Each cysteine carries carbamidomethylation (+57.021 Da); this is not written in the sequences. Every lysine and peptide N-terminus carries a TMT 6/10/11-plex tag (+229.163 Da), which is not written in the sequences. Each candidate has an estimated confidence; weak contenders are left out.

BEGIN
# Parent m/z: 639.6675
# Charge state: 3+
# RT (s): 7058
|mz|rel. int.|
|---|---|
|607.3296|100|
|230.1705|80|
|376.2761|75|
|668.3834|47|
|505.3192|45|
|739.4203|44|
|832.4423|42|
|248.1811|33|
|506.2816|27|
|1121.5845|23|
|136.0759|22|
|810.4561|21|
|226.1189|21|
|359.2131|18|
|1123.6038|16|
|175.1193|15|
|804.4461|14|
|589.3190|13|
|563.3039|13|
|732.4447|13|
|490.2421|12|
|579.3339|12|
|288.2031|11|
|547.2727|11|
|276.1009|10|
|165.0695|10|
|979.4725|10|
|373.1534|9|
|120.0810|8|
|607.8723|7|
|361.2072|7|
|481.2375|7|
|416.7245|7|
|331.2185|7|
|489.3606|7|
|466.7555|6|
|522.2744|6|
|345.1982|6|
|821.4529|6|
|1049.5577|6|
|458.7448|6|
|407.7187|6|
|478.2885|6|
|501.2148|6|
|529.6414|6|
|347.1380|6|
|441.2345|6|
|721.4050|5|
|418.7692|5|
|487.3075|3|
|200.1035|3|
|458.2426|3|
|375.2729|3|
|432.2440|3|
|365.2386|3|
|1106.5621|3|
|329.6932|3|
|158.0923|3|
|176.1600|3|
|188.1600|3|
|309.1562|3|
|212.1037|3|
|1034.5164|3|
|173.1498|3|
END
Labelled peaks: y1 376.2761, y2 505.3192, y3 668.3834, y4 739.4203, y5 810.4561, b1 359.2131, b2 506.2816, b3 607.3296, b5 832.4423, b6 979.4725, y2-H2O 487.3075, y4-H2O 721.4050, b3-H2O 589.3190, a1 331.2185, a2 478.2885, a3 579.3339, a5 804.4461, int(QA) 200.1035, int(PQ) 226.1189, int(QM(+15.99)) 276.1009, int(M(+15.99)QA) 347.1380, int(PQM(+15.99)) 373.1534, int(PQM(+15.99)Q) 501.2148, immonium F 120.0810, immonium Y 136.0759, cleaved tag 230.1705
Peptide call: EFTPQM(+15.99)QAAYQ(+0.98)K (99%)
Formula: C80[13C]8H135N17[15N]2O26S; Calculated monoisotopic mass: 1915.9755 Da; Mass error: +2.7 ppm; Bonds covered: 10 of 11

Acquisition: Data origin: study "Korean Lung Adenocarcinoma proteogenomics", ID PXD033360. Taxonomy: Homo sapiens. The sample: material: lung tissue; clinical group: never-smoker lung adenocarcinoma without EGFR or ALK alteration; extract: tryptic peptides, high-pH reversed-phase fraction, global proteome; fraction: 10. Peptides were generated by digestion with trypsin. Setup: Q Exactive, HCD.